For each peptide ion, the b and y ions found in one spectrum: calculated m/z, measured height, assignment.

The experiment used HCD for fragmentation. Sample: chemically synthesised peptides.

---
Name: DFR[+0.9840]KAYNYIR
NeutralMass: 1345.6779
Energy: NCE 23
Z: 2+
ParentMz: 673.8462
mz: [175.119,263.103,288.203,420.188,451.266,464.256,542.799,548.283,565.309,616.333,619.320,728.373,782.383,799.410,927.505,1084.590,1172.573]
height: [14.0,25.0,2.0,22.0,5.0,20.0,32.0,5.0,11.0,57.0,10.0,31.0,4.0,79.0,100.0,3.0,5.0]
annotation: ["y1","b2","y2","b3","y3","y7++","y8++","b4","y4","y9++","b5","y5","b6","y6","y7","y8","b9"]

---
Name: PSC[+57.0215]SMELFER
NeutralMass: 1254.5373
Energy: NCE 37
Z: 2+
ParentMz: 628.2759
mz: [175.119,185.092,304.162,345.123,432.155,451.230,564.314,693.357,824.397,911.429,1071.460,1158.492]
height: [43.0,23.0,8.0,4.0,3.0,15.0,36.0,26.0,28.0,60.0,53.0,100.0]
annotation: ["y1","b2","y2","b3","b4","y3","y4","y5","y6","y7","y8","y9"]

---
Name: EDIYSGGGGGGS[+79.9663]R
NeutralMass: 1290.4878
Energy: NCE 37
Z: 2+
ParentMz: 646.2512
mz: [175.119,245.077,314.116,358.161,684.246,771.278]
height: [25.0,100.0,7.0,21.0,14.0,16.0]
annotation: ["y1","b2","y7++","b3","y8","y9"]

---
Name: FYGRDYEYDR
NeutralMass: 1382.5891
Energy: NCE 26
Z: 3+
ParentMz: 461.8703
mz: [175.119,311.139,453.209,537.236,582.252,618.768,745.315,860.342]
height: [9.0,2.0,10.0,100.0,3.0,99.0,2.0,1.0]
annotation: ["y1","b2","y3","y8++","y4","y9++","y5","y6"]

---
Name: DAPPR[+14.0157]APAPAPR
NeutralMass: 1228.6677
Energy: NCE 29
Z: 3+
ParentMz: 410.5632
mz: [175.119,187.071,220.634,272.172,343.209,425.256,440.262,473.783,511.299,522.309,608.352,679.389,719.383]
height: [4.0,7.0,9.0,5.0,2.0,2.0,21.0,67.0,2.0,100.0,4.0,4.0,1.0]
annotation: ["y1","b2","y4++","y2","y3","y8++","y4","y9++","y5","y10++","y6","y7","b7"]

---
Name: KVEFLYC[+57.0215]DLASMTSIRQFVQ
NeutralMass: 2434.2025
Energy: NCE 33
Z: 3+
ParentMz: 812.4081
mz: [147.076,228.171,246.145,357.213,390.718,521.272,528.247,584.789,617.366,620.308,663.824,677.373,748.382,780.429,790.457,877.489,940.460,957.976,978.537,1022.006,1055.487,1095.540,1109.577,1145.074,1168.571,1196.609,1239.608,1267.646,1326.640]
height: [100.0,3.0,19.0,6.0,2.0,1.0,4.0,2.0,11.0,3.0,2.0,14.0,1.0,9.0,9.0,15.0,2.0,3.0,20.0,4.0,16.0,6.0,5.0,3.0,4.0,8.0,3.0,3.0,2.0]
annotation: ["y1","b2","y2","b3","b6++","y4","b8++","b9++","b5","b10++","b11++","y5","y13++","b6","y6","y7","b7","b16++","y8","b17++","b8","b18++","y9","b19++","b9","y10","b10","y11","b11"]